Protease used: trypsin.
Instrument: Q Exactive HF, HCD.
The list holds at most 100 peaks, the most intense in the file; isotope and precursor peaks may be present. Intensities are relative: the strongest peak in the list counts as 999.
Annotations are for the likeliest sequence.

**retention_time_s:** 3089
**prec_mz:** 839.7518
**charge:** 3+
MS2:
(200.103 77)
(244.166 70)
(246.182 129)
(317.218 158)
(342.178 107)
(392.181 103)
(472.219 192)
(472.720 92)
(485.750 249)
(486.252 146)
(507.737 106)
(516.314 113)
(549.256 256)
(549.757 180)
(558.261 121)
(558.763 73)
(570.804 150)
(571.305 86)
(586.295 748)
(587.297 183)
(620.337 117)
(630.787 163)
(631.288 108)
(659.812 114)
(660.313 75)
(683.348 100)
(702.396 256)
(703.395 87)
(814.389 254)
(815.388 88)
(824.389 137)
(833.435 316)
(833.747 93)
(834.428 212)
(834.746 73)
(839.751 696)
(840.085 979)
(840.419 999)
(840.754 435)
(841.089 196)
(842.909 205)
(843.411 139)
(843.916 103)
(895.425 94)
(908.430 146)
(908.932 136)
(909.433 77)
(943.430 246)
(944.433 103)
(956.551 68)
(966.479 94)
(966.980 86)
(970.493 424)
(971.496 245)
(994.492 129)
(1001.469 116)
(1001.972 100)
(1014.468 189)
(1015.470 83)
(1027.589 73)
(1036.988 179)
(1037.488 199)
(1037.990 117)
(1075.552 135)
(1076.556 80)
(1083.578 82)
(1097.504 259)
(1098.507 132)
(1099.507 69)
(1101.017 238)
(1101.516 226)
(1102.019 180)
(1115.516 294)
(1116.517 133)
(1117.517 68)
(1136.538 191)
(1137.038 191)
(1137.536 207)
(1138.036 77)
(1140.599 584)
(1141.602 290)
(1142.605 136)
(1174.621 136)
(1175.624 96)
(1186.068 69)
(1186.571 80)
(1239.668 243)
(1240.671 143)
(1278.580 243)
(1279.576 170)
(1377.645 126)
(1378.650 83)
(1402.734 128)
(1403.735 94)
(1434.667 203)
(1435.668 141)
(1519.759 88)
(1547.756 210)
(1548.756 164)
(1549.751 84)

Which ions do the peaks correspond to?
y2+ 246.182
y3+ 317.218
y5+ 516.314
y6+ 702.396
y7+ 833.435
y8+ 970.493
y8++ 485.750
y9+ 1083.578
y10+ 1140.599
y10++ 570.804
y11+ 1239.668
y11++ 620.337
y12+ 1402.734
y17++ 966.479
b5+ 586.295
b6+ 683.348
b6++ 342.178
b7+ 814.389
b8+ 943.430
b8++ 472.219
b9+ 1014.468
b9++ 507.737
b10+ 1115.516
b10++ 558.261
b11+ 1278.580
b12+ 1377.645
b13+ 1434.667
b14+ 1547.756
b15++ 842.909
b16++ 908.430
b17++ 1001.469
b18++ 1036.988
b19++ 1101.017
b20++ 1136.538
b21++ 1186.068
b10-H2O+ 1097.504
b10-H2O++ 549.256
b11-H2O++ 630.787
a14+ 1519.759
precursor-H2O+++ 833.747
precursor+++ 839.751
int AQ 200.103
b8++ 13C 472.720
y8++ 13C 486.252
b10-H2O++ 13C 549.757
b10++ 13C 558.763
y10++ 13C 571.305
b5+ 13C 587.297
b11-H2O++ 13C 631.288
y6+ 13C 703.395
b7+ 13C 815.388
precursor+++ 13C 840.085
precursor+++ 13C2 840.419
precursor+++ 13C3 840.754
b15++ 13C 843.411
b15++ 13C2 843.916
b16++ 13C 908.932
b16++ 13C2 909.433
b8+ 13C 944.433
y17++ 13C 966.980
y8+ 13C 971.496
b17++ 13C 1001.972
b9+ 13C 1015.470
b18++ 13C 1037.488
b18++ 13C2 1037.990
b10-H2O+ 13C 1098.507
b10-H2O+ 13C2 1099.507
b19++ 13C 1101.516
b19++ 13C2 1102.019
b10+ 13C 1116.517
b10+ 13C2 1117.517
b20++ 13C 1137.038
b20++ 13C2 1137.536
b20++ 13C3 1138.036
y10+ 13C 1141.602
y10+ 13C2 1142.605
b21++ 13C 1186.571
y11+ 13C 1240.671
b11+ 13C 1279.576
b12+ 13C 1378.650
y12+ 13C 1403.735
b13+ 13C 1435.668
b14+ 13C 1548.756
b14+ 13C2 1549.751

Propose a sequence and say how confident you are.
RVTNDPMEATYVGIHMWAQAVK, probability 0.99

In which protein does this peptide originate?
Urea ABC transporter substrate-binding protein (BJN34_05700, A0A1U9UKT3), residues 317 to 338 (other genes whose proteins hold it: 1).